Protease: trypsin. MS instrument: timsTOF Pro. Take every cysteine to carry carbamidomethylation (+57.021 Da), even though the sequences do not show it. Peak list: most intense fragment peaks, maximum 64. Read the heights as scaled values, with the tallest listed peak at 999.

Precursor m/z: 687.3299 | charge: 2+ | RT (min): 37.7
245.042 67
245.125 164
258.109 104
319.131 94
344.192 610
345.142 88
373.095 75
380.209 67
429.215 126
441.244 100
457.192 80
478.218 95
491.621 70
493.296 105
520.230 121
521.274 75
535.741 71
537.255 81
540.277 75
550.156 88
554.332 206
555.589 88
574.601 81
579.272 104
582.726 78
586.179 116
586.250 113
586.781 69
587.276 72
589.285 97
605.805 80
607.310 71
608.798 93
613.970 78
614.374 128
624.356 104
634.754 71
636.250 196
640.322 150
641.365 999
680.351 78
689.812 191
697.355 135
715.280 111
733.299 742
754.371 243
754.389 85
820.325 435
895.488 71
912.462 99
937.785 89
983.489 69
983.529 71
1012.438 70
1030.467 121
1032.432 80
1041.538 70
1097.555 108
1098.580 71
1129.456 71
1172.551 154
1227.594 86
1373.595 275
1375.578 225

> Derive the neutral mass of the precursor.
Neutral mass: 1372.645 Da; formula: (m/z − 1.00728) × 2.

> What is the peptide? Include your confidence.
  PFVPLSPSSAGGEE - 0.99

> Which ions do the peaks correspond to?
641.365 b6, 733.299 y8, 344.192 b3, 820.325 y9, 554.332 b5, 636.250 y7, 245.125 b2, 1030.467 y11, 715.280 y8-H2O, 1097.555 b12, 441.244 b4, 983.529 b10

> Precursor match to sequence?
The calculated m/z comes out at 687.3328, for an error of -4.2 ppm.

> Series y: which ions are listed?
y7, y8, y9 and y11.